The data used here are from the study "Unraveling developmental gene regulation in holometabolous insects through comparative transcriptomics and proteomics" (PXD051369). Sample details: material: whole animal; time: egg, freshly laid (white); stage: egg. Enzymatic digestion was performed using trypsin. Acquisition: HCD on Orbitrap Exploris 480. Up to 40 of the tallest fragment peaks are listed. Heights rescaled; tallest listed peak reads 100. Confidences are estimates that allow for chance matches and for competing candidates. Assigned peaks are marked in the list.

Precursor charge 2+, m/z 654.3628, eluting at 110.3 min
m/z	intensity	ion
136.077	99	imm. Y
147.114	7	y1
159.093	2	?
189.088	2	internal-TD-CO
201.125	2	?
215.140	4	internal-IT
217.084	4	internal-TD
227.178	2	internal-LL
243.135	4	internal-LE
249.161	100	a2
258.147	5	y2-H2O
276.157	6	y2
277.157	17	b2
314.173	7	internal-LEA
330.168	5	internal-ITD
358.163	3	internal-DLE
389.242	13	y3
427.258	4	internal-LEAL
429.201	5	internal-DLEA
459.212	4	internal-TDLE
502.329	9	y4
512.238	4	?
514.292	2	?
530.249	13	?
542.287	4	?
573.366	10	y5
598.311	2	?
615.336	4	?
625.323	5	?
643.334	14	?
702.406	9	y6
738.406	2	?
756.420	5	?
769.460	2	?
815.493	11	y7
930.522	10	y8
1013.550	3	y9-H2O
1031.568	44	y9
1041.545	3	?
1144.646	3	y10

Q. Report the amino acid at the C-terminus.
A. Residue: lysine (K).

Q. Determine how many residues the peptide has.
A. Number of residues: 11.

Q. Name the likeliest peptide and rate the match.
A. YITDLEALLEK
Match confidence: 99%